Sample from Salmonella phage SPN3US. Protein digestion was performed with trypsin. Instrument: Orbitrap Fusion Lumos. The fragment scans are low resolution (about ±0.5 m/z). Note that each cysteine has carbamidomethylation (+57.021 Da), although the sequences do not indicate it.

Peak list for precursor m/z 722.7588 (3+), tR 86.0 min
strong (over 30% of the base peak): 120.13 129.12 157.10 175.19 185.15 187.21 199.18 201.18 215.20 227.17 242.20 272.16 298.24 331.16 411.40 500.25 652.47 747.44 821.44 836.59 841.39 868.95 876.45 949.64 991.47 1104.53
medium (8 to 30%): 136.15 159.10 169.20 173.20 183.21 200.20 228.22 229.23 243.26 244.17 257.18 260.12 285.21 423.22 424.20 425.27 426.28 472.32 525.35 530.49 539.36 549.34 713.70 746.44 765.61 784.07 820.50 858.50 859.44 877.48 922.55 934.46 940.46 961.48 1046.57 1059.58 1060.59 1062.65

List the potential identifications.
ALILKPSLIILDEPTSSLDK (0.99)

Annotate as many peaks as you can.
549.34 is y5, 747.44 is y7, 876.45 is y8, 991.47 is y9, 1104.53 is y10, 185.15 is b2, 298.24 is b3, 411.40 is b4, 539.36 is b5, 836.59 is b8, 949.64 is b9, 1062.65 is b10, 129.12 is y1-H2O, 858.50 is y8-H2O, 157.10 is a2, 877.48 is y8 iso1

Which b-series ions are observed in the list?
b2, b3, b4, b5, b8, b9 and b10.